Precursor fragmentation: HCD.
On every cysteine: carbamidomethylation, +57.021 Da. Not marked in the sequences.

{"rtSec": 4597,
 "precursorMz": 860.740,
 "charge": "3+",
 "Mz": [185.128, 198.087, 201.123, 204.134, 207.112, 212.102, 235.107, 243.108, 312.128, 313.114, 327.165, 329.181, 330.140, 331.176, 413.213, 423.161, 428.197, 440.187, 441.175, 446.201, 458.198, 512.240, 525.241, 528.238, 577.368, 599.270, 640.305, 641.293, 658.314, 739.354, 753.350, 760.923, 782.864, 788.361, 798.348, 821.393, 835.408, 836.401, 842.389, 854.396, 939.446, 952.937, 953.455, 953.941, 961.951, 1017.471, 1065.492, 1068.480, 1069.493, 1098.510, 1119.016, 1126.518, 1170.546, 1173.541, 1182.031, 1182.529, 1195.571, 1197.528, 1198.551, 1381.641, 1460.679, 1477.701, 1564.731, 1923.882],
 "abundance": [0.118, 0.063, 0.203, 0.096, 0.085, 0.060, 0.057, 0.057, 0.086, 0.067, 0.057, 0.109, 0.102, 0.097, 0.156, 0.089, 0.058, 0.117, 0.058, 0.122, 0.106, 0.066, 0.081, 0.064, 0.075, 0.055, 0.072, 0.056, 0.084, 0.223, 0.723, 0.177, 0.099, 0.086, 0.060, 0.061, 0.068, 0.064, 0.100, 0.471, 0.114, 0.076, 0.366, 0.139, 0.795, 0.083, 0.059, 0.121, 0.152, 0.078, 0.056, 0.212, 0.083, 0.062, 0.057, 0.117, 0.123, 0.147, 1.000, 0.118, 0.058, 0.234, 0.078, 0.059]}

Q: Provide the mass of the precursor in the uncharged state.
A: It comes to 2579.198 Da, via (m/z − 1.00728) × 3.

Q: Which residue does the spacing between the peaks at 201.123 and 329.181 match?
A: The gap is 128.058, which matches glutamine (Q), residue mass 128.059.

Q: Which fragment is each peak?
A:
- 201.123: b2
- 207.112: y3(2+)
- 212.102: internal PGG
- 235.107: internal FS
- 243.108: internal QN
- 327.165: internal TPQ
- 329.181: b3
- 330.140: internal QGGS
- 413.213: y3
- 446.201: internal PGGFS
- 512.240: b6-H2O
- 525.241: internal PGQNQ
- 528.238: y4
- 640.305: b7-H2O
- 641.293: b7-NH3
- 658.314: b7
- 739.354: y13(2+)
- 753.350: y6
- 782.864: y14(2+)
- 854.396: y7
- 952.937: y18-H2O(2+)
- 961.951: y18(2+)
- 1017.471: y19-NH3(2+)
- 1069.493: y20(2+)
- 1126.518: y22(2+)
- 1182.031: y23-NH3(2+)
- 1182.529: y23-NH3(2+) 13C
- 1195.571: y10
- 1460.679: y13-NH3
- 1477.701: y13
- 1564.731: y14

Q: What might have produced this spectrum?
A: SIQGGSQPGGFSPGQNQVTPQDHEK 99%